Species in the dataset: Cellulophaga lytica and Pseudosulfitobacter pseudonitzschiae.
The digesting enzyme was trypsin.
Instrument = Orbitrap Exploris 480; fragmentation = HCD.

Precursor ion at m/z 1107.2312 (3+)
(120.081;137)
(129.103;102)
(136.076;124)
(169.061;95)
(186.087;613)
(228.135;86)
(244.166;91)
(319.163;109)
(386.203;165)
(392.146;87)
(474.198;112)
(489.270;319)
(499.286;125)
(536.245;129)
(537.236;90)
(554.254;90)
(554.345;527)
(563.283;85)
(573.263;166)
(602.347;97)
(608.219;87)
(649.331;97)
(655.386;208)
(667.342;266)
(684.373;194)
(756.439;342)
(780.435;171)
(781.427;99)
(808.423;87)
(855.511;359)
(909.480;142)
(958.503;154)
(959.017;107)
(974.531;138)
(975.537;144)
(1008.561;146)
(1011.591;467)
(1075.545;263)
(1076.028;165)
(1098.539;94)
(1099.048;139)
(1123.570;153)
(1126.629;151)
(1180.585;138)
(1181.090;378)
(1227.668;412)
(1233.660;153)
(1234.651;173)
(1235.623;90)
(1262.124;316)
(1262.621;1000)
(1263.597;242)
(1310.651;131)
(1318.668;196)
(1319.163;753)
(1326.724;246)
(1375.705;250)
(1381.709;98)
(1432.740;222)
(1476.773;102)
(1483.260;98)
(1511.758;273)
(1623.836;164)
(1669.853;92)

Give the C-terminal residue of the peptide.
Lysine, i.e. K.

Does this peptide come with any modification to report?
No, none to report.

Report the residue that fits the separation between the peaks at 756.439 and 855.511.
Delta = 99.072; match: valine (V) (residue mass 99.068).

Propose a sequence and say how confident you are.
ANIGTNLLYDDDVVFDEVVTDGVVTTPGRPK
P(correct): 99%

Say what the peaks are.
120.08 imm(F); 129.10 y1-H2O; 136.08 imm(Y); 169.06 b2-NH3; 186.09 b2; 228.14 internal-NI; 244.17 y2; 386.20 internal-NIGT; 392.15 internal-FDE; 554.25 b6-NH3; 554.35 y5; 655.39 y6; 667.34 b7-NH3; 684.37 b7; 756.44 y7; 780.44 b8-NH3; 855.51 y8; 958.50 y18²⁺; 1011.59 y10; 1075.55 b10; 1126.63 y11; 1180.59 y22²⁺; 1181.09 y22²⁺ iso1; 1227.67 y12; 1262.12 y23²⁺; 1318.67 y24²⁺; 1326.72 y13; 1669.85 y16

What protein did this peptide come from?
DUF3078 domain-containing protein (Celly_1650, F0RAR8, Cellulophaga lytica), residues 321 to 351.